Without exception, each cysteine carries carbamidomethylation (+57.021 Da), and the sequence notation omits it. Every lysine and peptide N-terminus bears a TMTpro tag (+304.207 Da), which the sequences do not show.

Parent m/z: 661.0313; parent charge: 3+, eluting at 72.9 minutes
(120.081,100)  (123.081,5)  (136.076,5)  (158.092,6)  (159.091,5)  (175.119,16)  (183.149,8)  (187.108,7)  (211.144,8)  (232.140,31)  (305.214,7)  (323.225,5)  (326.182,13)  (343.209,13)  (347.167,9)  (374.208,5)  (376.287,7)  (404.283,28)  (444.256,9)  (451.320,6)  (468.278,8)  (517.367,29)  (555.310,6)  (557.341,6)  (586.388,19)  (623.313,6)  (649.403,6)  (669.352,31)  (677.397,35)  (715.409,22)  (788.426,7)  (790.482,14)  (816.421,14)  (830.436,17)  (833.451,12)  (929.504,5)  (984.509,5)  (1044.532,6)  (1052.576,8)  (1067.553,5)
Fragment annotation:
120.08 imm. F
158.09 y1-NH3+
175.12 y1+
305.21 cleaved tag
326.18 y3-NH3+
343.21 y3+
376.29 a1+
404.28 b1+
444.26 y4+
517.37 b2+
557.34 y5+
649.40 a3+
677.40 b3+
715.41 y7+
790.48 b4+
830.44 y8+
929.50 y9+
1044.53 y10+
1052.58 b6+
Call: VLCLFDVDGTLTPAR, probability 99%
Mods: only the fixed ones
Formula: C82[13C]7H146N20[15N]2O26S
Matched intensity: 63%
Bonds covered: 12 of 14
Precursor neutral mass: 1980.072 Da

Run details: Sample from Homo sapiens. Recorded for this sample: strain: PC3; fraction: 18. Digestion was done with trypsin. How were the spectra acquired? On Q Exactive, using HCD.